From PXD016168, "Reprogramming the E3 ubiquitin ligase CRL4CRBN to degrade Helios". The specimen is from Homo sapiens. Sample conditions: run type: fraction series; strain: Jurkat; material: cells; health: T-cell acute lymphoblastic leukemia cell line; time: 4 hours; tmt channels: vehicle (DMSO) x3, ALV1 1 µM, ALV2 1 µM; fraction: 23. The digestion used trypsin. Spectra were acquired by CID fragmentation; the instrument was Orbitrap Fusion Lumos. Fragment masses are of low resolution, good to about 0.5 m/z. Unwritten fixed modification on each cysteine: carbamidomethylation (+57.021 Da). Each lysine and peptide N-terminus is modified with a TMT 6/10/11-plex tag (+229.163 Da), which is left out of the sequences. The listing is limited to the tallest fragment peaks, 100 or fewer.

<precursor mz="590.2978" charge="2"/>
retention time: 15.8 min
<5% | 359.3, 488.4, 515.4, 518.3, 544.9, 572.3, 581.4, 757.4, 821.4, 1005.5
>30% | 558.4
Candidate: EEM(+15.99)GELAR [0.90]
Molecular formula: C45[13C]4H83N12[15N]O18S; Calculated mass: 1178.5804 Da; Precursor mass error: +0.5 ppm; Backbone bonds with an ion: 1 of 7; Source protein: Unconventional myosin-XVIIIa (MYO18A, Q92614); Species: Homo sapiens
Explained peaks: prec-18^2 at 581.4; b_7 at 1005.5